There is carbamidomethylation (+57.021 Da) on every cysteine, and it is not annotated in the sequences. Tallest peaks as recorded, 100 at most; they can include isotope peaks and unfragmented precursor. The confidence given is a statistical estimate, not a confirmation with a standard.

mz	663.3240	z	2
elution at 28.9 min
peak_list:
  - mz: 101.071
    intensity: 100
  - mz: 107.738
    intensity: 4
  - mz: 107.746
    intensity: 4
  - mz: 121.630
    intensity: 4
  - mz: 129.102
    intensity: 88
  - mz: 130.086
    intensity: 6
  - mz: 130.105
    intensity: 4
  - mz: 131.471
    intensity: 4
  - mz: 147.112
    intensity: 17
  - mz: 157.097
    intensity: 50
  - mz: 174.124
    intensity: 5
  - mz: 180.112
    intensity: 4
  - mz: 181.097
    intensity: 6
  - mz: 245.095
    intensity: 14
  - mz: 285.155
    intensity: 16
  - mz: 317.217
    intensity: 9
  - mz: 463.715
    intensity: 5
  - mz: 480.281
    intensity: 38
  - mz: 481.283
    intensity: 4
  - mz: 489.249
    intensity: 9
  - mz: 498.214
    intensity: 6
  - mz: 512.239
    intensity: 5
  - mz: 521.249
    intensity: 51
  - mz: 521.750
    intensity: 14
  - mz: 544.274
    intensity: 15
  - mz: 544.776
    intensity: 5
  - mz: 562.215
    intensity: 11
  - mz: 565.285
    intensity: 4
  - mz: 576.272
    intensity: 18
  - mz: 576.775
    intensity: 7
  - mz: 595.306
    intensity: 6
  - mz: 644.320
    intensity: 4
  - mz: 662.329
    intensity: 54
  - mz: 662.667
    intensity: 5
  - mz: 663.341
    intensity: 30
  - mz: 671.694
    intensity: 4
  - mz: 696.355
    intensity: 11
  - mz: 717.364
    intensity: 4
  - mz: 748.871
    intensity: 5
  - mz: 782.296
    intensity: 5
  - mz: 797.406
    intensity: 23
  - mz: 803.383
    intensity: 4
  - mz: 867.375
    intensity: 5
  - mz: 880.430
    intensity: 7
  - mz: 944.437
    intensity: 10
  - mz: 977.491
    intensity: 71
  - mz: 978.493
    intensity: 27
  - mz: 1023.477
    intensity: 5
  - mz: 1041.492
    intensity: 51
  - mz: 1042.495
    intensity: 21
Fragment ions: 147.112 y1, 317.217 y3, 480.281 y4, 595.306 y5, 696.355 y6, 797.406 y7, 944.437 y8, 1041.492 y9, 521.249 y9++, 157.097 b2, 285.155 b3, 130.086 y1-NH3, 463.715 y8-H2O++, 977.491 y9-CH4SO, 1023.477 y9-H2O, 489.249 y9-CH4SO++, 512.239 y9-H2O++, 576.272 y10-H2O++, 129.102 a2, 245.095 int(PM[Oxidation]), 562.215 int(PM[Oxidation]TTD), 101.071 imm. Q, 130.105 a2 M+1, 481.283 y4 M+1, 521.750 y9++ M+1, 576.775 y10-H2O++ M+1, 978.493 y9-CH4SO M+1, 1042.495 y9 M+1
Putative peptide: GVQPM[Oxidation]TTDYGIK
Confidence in the match: 99%
PTMs: oxidation on M5 | Error: +0.1 ppm | Matched intensity: 79% | Bond coverage: 9 of 11 | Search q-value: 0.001 | Cleavage: one end was not made by the enzyme

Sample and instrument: Sample origin: Aspergillus brasiliensis CBS 101740. Conditions of this sample: strain: CBS 101740; material: conidia; treatment: untreated control; dose: 0 J/cm2. Proteolysis: trypsin. What were the spectra measured on? Q Exactive HF.